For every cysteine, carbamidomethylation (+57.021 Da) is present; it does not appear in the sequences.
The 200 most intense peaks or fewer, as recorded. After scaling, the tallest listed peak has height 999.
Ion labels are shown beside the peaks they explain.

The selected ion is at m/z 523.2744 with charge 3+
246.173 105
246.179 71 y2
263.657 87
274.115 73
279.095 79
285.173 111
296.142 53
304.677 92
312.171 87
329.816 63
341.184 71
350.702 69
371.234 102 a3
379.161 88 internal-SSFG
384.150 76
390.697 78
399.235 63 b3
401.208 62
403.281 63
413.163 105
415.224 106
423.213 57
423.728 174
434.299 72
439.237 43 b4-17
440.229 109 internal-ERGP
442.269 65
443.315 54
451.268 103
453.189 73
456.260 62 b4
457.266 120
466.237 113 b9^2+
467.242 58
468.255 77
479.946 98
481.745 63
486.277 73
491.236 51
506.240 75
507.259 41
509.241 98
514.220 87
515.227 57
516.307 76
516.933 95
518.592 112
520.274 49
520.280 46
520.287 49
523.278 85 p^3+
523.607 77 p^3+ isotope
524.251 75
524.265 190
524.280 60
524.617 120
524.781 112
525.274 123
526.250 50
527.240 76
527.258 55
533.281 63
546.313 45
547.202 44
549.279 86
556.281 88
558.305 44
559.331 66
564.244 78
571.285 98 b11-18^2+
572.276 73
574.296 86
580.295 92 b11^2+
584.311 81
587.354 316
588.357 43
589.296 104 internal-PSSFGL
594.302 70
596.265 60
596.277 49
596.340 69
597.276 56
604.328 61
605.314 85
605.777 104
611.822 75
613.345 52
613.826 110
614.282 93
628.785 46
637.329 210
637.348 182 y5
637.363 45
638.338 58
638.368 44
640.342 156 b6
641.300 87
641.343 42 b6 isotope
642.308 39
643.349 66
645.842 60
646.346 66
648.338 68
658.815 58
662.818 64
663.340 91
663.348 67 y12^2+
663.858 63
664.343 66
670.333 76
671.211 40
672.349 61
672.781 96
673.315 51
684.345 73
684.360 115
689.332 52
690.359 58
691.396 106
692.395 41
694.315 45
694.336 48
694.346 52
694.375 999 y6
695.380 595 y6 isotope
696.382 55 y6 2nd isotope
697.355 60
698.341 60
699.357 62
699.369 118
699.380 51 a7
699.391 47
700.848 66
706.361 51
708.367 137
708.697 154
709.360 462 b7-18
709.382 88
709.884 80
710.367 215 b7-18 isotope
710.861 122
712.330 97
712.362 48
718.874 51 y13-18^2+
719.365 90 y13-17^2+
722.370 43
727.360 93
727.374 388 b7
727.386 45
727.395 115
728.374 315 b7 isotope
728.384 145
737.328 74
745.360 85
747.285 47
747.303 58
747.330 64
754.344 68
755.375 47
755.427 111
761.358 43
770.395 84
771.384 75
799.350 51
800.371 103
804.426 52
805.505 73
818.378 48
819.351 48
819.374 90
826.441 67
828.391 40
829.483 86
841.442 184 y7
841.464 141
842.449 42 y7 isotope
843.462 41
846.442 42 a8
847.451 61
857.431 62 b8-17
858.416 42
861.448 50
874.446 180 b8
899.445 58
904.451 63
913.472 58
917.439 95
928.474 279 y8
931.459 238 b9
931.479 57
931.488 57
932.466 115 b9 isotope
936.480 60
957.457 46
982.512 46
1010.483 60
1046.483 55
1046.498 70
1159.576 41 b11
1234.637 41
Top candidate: IERGPSSFGLDYVK (confident, 99%)
PTMs: none
Monoisotopic mass: 1566.8042 Da
Precursor error: -1.8 ppm
Intensity explained: 33%
Bond coverage: 9 of 13
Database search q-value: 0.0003
Source protein: N-acetyltransferase domain-containing protein (NEF87_002630, A0ABY6HS57)
Organism: Candidatus Lokiarchaeum
Order not fixed by the main ion series: I1-E2, P5-S6, L10-D11, V13-K14

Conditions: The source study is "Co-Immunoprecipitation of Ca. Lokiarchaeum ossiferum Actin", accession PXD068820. Derived from Candidatus Lokiarchaeum ossiferum. Sample details: material: formaldehyde-crosslinked cell lysate; treatment: anti-Lokiactin antibody pull-down; extract: immunoprecipitation, on-bead digest. Proteolysis was carried out with trypsin. Which instrument? timsTOF HT.